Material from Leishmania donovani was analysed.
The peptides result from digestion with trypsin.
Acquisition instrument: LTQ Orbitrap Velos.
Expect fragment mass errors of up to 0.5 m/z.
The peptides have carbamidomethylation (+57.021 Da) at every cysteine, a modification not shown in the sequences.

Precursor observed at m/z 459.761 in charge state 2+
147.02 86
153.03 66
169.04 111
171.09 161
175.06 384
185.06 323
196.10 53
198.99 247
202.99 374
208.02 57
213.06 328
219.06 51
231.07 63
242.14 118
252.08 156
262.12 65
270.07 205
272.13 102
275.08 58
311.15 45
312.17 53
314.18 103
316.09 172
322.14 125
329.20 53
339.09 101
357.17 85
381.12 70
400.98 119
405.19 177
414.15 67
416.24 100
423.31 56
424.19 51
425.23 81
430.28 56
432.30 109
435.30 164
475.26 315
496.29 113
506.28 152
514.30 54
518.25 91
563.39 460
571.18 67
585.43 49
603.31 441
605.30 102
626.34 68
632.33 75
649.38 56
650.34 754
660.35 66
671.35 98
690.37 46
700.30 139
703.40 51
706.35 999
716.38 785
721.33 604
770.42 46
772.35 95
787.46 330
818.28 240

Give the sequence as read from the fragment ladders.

A neutral mass of 917.507 Da follows from the precursor at m/z 459.761 with charge 2+.

The y series goes from the C-terminus, and its starting value is water plus a proton (19.018):
y1 147.02: +128.00 = K/Q
y2 275.08: +128.06 = K/Q
y4 475.26: +200.18 = maybe A + E, or L/I + S, or T + V; order not shown
y5 603.31: +128.05 = K/Q
y6 716.38: +113.07 = L/I
y7 787.46: +71.08 = A
MH+ exceeds the last y ion by 131.05, corresponding to M

The b ions, taken from the N-terminus, build up from a proton (1.007):
b2 202.99: +201.98 = maybe A + M, or D + S, or T + T; order not shown
b3 316.09: +113.10 = L/I
b(n) 772.35: +456.26 = residues left unassigned
MH+ less water exceeds the last b ion by 128.15, corresponding to K/Q

Sequence with mass gaps: MAL(K/Q){200.18}(K/Q)(K/Q). L = Leu or Ile.

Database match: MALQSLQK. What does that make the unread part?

200.18: SL, 200.116 by calculation
Total: 917.500 Da calculated, 917.507 Da from the precursor.

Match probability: 99%
Fragment ions: 147.02 = y(1); 175.06 = a(2); 185.06 = b(2)-H2O; 202.99 = b(2); 275.08 = y(2); 316.09 = b(3); 416.24 = a(4); 475.26 = y(4); 514.30 = b(5)-NH3; 585.43 = y(5)-H2O; 603.31 = y(5); 626.34 = b(6)-H2O; 716.38 = y(6); 770.42 = y(7)-NH3; 772.35 = b(7); 787.46 = y(7)